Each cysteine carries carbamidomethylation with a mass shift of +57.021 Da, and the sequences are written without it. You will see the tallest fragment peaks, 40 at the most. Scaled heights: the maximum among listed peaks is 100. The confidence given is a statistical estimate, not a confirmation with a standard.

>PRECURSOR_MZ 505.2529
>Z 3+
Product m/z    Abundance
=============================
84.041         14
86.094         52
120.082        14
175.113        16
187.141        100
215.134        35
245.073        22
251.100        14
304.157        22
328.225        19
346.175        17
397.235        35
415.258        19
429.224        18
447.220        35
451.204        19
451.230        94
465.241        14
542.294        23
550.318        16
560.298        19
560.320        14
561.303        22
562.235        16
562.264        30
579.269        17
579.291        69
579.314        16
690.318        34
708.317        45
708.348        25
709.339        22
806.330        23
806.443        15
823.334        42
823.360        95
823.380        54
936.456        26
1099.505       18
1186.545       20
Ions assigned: a2 (187.141) | y6 (823.360) | y3 (451.230) | y4 (579.291) | L/I immonium (86.094) | y5 (708.317) | y5-H2O (690.318) | y4-NH3 (562.264) | y7 (936.456) | y6-NH3 (806.330) | y2 (304.157) | y9 (1186.545) | b5-H2O (560.298) | b4 (415.258) | b3 (328.225) | y8 (1099.505) | b7 (806.443) | F immonium (120.082)
Candidate: TIISYIDEQFER (99%)
Formula: C68H104N16O23; Theoretical neutral mass: 1512.7460 Da; Error: -6.0 ppm; Share of listed intensity explained: 59%; Backbone bonds with an ion: 8 of 11; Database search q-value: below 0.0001; Taxon: Homo sapiens; Stretches of unproven order: T1-I3, E11-R12

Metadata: Source organism: Homo sapiens. The protein sample was treated with trypsin for digestion. Acquired on TripleTOF 5600.